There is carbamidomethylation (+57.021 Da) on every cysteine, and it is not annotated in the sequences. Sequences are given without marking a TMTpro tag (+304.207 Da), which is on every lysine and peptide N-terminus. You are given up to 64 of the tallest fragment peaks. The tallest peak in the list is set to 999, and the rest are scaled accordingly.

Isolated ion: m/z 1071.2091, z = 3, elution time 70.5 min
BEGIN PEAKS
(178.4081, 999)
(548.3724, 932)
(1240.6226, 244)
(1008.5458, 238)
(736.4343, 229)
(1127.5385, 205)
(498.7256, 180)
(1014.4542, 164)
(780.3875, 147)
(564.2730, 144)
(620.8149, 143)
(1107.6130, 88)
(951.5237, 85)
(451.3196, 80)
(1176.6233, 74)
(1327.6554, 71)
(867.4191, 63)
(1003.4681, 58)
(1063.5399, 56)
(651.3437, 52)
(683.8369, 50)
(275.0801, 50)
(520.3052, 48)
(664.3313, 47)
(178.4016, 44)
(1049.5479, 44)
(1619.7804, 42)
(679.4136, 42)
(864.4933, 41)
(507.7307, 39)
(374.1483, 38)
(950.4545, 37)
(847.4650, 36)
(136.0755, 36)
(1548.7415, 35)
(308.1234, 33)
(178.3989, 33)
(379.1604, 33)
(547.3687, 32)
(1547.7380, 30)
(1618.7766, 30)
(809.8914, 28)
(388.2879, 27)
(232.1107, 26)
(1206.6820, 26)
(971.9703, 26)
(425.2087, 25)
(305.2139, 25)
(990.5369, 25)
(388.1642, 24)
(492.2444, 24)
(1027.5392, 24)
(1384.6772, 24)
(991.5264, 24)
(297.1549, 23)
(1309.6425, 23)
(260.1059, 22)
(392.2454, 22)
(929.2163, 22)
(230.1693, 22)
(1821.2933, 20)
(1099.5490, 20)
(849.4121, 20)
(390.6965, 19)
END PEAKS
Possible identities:
  SQMESM(+15.99)LISGYALNCVVGSQGMPK (0.99)
Elemental formula: C124[13C]14H229N31[15N]4O43S4; Calculated mass: 3210.6042 Da; Error: +0.4 ppm; Bonds covered: 21 of 23; Protein's organism: Homo sapiens; Measured neutral mass: 3210.605 Da
Peak identities: 548.37 = y2+, 1240.62 = b8+, 1008.55 = y7+, 736.43 = y4+, 1127.54 = b7+, 1014.45 = b6+, 780.39 = b4+, 1107.61 = y8+, 951.52 = y6+, 451.32 = y1+, 1176.62 = b8-CH4SO+, 1327.66 = b9+, 867.42 = b5+, 1063.54 = b7-CH4SO+, 651.34 = b3+, 275.08 = int(NC), 520.31 = b2+, 1619.78 = b12+ iso1, 679.41 = y3+, 864.49 = y5+, 374.15 = int(NCV), 950.45 = b6-CH4SO+, 847.47 = y5-NH3+, 136.08 = Imm-Y, 1548.74 = b11+ iso1, 308.12 = int(SGY), 379.16 = int(SGYA), 1547.74 = b11+, 1618.78 = b12+, 232.11 = int(QM-CO), 1206.68 = y9+, 305.21 = intact tag, 990.54 = y7-H2O+, 388.16 = int(LNC), 1384.68 = b10+, 991.53 = y7-NH3+, 1309.64 = b9-H2O+, 260.11 = int(QM), 392.25 = b1+, 1099.55 = a7+, 849.41 = b5-H2O+

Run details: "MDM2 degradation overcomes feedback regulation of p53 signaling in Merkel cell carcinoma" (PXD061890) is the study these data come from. Species: Homo sapiens. The proteins were cleaved with trypsin. Instrument: Orbitrap Fusion Lumos; fragmentation: HCD.